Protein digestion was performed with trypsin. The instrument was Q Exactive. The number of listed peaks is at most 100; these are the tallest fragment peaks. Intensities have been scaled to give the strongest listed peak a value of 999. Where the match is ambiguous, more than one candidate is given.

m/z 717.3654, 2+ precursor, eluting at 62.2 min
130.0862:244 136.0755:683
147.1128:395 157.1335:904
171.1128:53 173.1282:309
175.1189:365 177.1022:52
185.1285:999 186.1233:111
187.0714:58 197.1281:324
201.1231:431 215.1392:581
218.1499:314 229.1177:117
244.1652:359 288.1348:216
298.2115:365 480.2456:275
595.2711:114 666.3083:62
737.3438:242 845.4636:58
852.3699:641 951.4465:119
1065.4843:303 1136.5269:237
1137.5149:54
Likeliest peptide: ALLANVN[Deamidated]AADFDAK - very strong, 99%
Mods: deamidation on N7; Chemical formula: C63H100N16O22; Monoisotopic mass: 1432.7198 Da; Error: -2.5 ppm; Explained intensity: 63%; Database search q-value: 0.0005; Order not shown by the fragments: A1-L2, F11-D12
Fragment assignments: 147.1128 [y1]; 218.1499 [y2]; 480.2456 [y4]; 595.2711 [y5]; 666.3083 [y6]; 737.3438 [y7]; 852.3699 [y8]; 951.4465 [y9]; 1065.4843 [y10]; 1136.5269 [y11]; 185.1285 [b2]; 298.2115 [b3]; 130.0862 [y1-NH3]; 201.1231 [y2-NH3]; 157.1335 [a2]; 187.0714 [int(N[Deamidated]A)]